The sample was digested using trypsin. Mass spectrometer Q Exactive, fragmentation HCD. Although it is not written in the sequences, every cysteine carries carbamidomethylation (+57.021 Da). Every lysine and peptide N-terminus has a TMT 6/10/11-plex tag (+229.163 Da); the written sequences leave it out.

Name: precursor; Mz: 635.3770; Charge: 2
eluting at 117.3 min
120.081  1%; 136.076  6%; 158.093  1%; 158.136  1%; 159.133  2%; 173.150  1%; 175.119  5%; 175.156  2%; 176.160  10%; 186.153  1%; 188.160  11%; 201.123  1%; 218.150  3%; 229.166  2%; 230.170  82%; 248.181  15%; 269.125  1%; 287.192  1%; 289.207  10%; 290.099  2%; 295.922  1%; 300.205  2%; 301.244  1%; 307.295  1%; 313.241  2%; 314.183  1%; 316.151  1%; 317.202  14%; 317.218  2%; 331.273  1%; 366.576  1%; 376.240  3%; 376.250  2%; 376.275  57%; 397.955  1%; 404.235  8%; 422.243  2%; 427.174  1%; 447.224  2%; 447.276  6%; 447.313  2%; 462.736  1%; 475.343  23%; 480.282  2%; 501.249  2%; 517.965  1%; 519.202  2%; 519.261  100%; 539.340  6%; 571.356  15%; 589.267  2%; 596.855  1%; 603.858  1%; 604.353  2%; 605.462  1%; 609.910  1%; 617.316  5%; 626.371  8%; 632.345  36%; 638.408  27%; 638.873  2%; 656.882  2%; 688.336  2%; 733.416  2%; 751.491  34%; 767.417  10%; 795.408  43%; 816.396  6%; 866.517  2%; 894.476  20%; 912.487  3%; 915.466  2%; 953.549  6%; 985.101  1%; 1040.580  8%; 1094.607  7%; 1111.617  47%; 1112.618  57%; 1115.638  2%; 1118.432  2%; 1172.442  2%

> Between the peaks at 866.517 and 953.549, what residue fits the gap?
The observed gap, 87.032, agrees with the residue mass of serine (S), 87.032.

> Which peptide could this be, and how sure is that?
SSDIYVK
Confidence in the match: 99%
Competing matches: n/a

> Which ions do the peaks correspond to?
b3 519.261
whole tag 230.170
y1 376.275
b5 795.408
b4 632.345
y4 751.491
y3 638.408
y2 475.343
b6 894.476
b1 317.202
a5 767.417
a1 289.207
b2 404.235
precursor-18^2 626.371
y6 953.549
immonium Y 136.076
a2 376.240
b3-18 501.249
y5 866.517
a4 604.353
y4^2 376.250
SDI internal 316.151

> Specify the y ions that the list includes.
y1, y2, y3, y4, y5 and y6.

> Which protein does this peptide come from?
Fer-1-like protein 6 (FER1L6, Q2WGJ9), residues 1621 to 1627.

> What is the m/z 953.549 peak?
For m/z 953.549, the assignment is y6: the last 6 residues (SDIYVK), charge 1+.